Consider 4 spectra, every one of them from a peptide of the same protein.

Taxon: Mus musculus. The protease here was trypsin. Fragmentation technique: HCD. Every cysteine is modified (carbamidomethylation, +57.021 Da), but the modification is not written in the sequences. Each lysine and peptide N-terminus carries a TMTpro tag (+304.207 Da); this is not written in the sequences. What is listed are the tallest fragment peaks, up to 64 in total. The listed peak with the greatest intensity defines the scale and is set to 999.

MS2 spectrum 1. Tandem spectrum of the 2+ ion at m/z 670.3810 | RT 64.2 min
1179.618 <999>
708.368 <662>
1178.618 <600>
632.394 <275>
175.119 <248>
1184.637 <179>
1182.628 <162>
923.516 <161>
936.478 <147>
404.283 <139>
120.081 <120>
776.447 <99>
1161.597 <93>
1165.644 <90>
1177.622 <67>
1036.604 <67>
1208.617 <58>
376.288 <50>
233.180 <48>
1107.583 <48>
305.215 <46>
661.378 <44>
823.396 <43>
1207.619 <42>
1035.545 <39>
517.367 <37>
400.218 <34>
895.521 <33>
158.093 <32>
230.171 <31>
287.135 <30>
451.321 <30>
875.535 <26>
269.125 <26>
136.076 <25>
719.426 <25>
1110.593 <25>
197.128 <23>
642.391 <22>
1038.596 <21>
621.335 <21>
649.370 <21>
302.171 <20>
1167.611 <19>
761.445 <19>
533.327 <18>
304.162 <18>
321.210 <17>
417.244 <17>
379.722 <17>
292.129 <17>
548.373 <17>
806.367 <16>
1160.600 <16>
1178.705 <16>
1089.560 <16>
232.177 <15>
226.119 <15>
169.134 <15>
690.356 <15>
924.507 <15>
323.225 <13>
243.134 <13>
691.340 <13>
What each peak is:
* 120.081 = Imm-F
* 158.093 = y1-NH3
* 175.119 = y1
* 243.134 = internal-LE
* 287.135 = y2-NH3
* 292.129 = internal-SGF
* 304.162 = y2
* 305.215 = cleaved tag
* 376.288 = a1
* 400.218 = y3-NH3
* 404.283 = b1
* 417.244 = y3
* 517.367 = b2
* 621.335 = y5
* 632.394 = b3
* 661.378 = prec-H2O^2
* 690.356 = y6-H2O
* 691.340 = y6-NH3
* 708.368 = y6
* 719.426 = b4
* 776.447 = b5
* 806.367 = y7-NH3
* 823.396 = y7
* 895.521 = a6
* 923.516 = b6
* 936.478 = y8
* 1036.604 = b7
* 1165.644 = b8
Potential peptides:
1) VLDSGFLER [99%]

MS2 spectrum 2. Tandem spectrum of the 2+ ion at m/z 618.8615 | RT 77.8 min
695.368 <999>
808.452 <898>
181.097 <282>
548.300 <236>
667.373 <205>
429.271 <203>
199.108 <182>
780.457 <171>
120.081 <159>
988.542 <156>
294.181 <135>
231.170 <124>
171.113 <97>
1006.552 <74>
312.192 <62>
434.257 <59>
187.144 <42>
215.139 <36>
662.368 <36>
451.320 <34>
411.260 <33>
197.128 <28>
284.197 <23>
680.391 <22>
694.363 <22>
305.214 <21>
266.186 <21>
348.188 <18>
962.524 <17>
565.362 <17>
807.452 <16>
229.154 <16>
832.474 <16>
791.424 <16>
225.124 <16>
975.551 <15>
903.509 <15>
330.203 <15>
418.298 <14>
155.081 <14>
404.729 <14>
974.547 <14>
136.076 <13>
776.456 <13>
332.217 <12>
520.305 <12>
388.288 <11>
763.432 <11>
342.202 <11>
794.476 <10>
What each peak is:
* 120.081 = Imm-F
* 171.113 = internal-PT-CO
* 181.097 = internal-PT-H2O
* 187.144 = internal-TI-CO
* 197.128 = internal-TI-H2O
* 199.108 = internal-PT
* 215.139 = internal-TI
* 231.170 = y2
* 294.181 = internal-IPT-H2O
* 305.214 = cleaved tag
* 312.192 = internal-IPT
* 332.217 = y3
* 411.260 = y4-H2O
* 429.271 = y4
* 434.257 = b1
* 520.305 = a2
* 548.300 = b2
* 667.373 = a3
* 695.368 = b3
* 780.457 = a4
* 791.424 = b4-NH3
* 808.452 = b4
* 988.542 = b6-H2O
* 1006.552 = b6
Potential peptides:
1) ENFIPTIV [99%]

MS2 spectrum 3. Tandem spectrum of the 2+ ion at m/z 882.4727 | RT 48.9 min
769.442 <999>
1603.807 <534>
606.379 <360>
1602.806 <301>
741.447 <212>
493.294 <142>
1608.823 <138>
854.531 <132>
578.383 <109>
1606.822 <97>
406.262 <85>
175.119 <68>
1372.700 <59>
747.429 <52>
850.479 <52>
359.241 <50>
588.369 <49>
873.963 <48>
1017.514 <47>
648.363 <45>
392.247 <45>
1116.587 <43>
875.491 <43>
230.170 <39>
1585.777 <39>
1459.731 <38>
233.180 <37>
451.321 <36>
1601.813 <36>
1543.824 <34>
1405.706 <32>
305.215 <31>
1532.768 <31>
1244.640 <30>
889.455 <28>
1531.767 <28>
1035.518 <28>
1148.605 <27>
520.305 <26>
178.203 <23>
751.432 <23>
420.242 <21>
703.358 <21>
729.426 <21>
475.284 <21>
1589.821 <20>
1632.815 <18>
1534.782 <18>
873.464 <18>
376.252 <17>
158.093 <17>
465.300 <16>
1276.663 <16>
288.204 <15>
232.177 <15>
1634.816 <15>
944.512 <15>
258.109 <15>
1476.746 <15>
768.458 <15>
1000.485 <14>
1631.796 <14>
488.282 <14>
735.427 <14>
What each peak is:
* 158.093 = y1-NH3
* 175.119 = y1
* 288.204 = y2
* 305.215 = cleaved tag
* 359.241 = y3
* 392.247 = b1
* 488.282 = y4
* 520.305 = b2
* 648.363 = b3
* 729.426 = y6
* 747.429 = b4
* 873.464 = prec-H2O^2
* 873.963 = prec-NH3^2
* 875.491 = b5
* 889.455 = y7
* 1000.485 = y8-NH3
* 1017.514 = y8
* 1035.518 = b6
* 1116.587 = y9
* 1148.605 = b7
* 1244.640 = y10
* 1276.663 = b8
* 1372.700 = y11
* 1405.706 = b9
* 1476.746 = b10
* 1589.821 = b11
Potential peptides:
1) SQQVQCIQEALR [99%]

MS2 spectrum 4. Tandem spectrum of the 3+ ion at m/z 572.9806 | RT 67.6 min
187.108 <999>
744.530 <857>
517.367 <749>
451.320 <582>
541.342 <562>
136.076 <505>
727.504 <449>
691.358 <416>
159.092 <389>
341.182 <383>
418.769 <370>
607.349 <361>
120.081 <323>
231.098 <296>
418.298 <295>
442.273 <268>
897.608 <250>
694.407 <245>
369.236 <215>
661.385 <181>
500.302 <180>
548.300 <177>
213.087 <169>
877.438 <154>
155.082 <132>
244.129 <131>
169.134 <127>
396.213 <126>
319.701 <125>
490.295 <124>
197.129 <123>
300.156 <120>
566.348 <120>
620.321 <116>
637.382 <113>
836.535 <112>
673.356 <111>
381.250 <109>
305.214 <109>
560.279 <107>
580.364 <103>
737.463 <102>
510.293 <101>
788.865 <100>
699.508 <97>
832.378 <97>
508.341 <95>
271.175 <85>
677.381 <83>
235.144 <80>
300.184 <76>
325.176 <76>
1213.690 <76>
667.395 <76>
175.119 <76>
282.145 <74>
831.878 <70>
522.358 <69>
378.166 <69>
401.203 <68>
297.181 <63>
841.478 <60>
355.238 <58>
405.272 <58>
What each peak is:
* 136.076 = Imm-Y
* 187.108 = y2
* 244.129 = y3
* 271.175 = b2^2
* 305.214 = cleaved tag
* 319.701 = b3^2
* 341.182 = y4
* 369.236 = b4^2
* 378.166 = internal-YVD
* 418.769 = b5^2
* 442.273 = b1
* 500.302 = b6^2
* 541.342 = b2
* 607.349 = b8^2
* 673.356 = internal-PVVYVD
* 737.463 = b4
* 836.535 = b5
* 1213.690 = b8
Potential peptides:
1) HVPVVYVDYPGPA [99%]

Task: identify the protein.
Cytoplasmic dynein 1 heavy chain 1 (Dync1h1, Q9JHU4).